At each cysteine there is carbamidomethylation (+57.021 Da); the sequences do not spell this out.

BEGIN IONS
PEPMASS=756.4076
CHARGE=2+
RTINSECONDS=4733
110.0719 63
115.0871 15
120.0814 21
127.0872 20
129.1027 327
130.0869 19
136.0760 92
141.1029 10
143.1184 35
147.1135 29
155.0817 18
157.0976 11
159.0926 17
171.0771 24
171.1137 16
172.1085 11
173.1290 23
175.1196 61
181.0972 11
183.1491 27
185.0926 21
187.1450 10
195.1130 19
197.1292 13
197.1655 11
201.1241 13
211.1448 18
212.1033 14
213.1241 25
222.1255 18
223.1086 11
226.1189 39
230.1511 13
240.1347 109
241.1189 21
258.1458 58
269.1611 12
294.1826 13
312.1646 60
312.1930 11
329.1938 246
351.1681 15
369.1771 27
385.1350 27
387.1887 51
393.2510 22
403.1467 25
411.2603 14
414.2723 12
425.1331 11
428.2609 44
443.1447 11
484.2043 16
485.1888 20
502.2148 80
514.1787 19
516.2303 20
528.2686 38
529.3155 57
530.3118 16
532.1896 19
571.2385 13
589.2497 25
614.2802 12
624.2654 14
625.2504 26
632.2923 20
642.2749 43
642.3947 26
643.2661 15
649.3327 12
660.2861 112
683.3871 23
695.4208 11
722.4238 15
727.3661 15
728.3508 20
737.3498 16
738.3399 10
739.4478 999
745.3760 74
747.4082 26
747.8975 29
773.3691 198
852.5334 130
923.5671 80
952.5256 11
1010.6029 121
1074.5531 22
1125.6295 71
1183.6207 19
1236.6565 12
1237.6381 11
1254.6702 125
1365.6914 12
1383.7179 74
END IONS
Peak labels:
127.09: internal PG-28
155.08: internal PG
173.13: internal TV-28
175.12: y1
183.15: internal IP-28
197.13: internal VP
201.12: internal TV
211.14: internal IP
230.15: a2
240.13: b2-18
241.12: b2-17
258.15: b2
294.18: internal PIT-18
312.16: y3-17
312.19: internal PIT
329.19: y3
369.18: b3-18
387.19: b3
403.15: internal EDSA
411.26: internal PITV
428.26: y4
484.20: b4-18
485.19: b4-17
502.21: b4
529.32: y5
571.24: b5-18
589.25: b5
632.29: a6
642.27: b6-18
642.39: y6
660.29: b6
722.42: y7-17
739.45: y7
745.38: a7
747.41: p-18^2+
747.90: p-17^2+
773.37: b7
852.53: y8
923.57: y9
1010.60: y10
1125.63: y11
1183.62: b11
1236.66: y12-18
1237.64: y12-17
1254.67: y12
1383.72: y13
Possible sequences:
- KEEDSAIPITVPGR	99%
Modified residues: none | Molecular formula: C65H110N18O23 | Precursor mass error: +1.0 ppm | Bond coverage: 12 of 13 | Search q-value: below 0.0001 | Source protein: AT-rich interactive domain-containing protein 3A (ARID3A, Q99856)

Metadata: Species of origin: Homo sapiens. The proteins were cleaved with trypsin. The instrument in this experiment was Q Exactive HF; ions were fragmented by HCD.